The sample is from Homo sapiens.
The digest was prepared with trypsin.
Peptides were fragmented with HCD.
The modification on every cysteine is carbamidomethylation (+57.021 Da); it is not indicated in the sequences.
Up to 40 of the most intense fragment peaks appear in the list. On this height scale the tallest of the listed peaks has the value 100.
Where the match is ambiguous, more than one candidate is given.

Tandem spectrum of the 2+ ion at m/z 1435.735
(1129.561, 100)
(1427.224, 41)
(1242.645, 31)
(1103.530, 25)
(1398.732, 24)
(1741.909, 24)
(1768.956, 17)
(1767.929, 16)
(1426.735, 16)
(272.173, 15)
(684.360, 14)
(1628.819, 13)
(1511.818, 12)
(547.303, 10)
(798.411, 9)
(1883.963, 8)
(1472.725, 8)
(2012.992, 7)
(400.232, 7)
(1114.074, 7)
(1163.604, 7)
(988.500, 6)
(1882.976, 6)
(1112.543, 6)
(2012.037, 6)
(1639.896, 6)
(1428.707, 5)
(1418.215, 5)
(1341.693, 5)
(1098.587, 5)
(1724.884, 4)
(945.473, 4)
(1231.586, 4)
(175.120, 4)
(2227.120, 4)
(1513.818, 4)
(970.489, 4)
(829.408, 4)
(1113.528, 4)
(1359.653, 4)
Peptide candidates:
- LSNTEVSKEDQQLGVIPSFNHFQPR (prob. 99%)
PTMs: none
Elemental formula: C126H196N36O41
Monoisotopic mass: 2869.4359 Da
Bonds covered: 16 of 24
Protein: Chondroitin sulfate synthase 3 (CHSY3, Q70JA7)
Species: Homo sapiens
Order not fixed by the main ion series: L1-E5, S7-E9, G14-V15, P17-S18
Fragment annotation:
175.12  y1
272.17  y2
400.23  y3
547.30  y4
684.36  y5
798.41  y6
945.47  y7
970.49  b9-H2O
988.50  b9
1103.53  b10
1112.54  y9-NH3
1114.07  y19^2
1129.56  y9
1163.60  y20^2
1231.59  b11
1242.65  y10
1359.65  b12
1398.73  y12
1426.74  prec-H2O^2
1427.22  prec-NH3^2
1472.73  b13
1511.82  y13
1628.82  b15
1639.90  y14
1724.88  b16-NH3
1741.91  b16
1767.93  y15
1882.98  y16
2227.12  y19